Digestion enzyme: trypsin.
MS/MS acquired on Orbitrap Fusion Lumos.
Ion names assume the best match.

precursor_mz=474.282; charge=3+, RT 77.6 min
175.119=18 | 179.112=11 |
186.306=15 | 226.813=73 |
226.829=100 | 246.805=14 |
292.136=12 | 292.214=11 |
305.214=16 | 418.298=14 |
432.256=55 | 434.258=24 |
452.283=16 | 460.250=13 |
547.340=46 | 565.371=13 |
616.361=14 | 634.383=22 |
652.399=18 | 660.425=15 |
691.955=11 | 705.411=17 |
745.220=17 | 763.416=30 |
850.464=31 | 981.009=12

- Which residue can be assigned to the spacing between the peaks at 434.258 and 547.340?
  A residue mass of 113.084, that of leucine or isoleucine (L/I), matches the observed gap of 113.082.

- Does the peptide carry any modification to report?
  Yes, as follows: a TMTpro tag on the N-terminus.

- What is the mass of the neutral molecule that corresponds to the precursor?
  1419.824 Da = 3 × (m/z − 1.00728).

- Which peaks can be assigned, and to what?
  175.12 is y1 | 432.26 is y4 | 434.26 is b1 | 547.34 is b2 | 763.42 is b4 | 616.36 is b3-H2O | 305.21 is intact tag

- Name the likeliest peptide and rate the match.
  [TMTpro]-ELSELIGVTR
P(correct): 99%

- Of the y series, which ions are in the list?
  y1 and y4.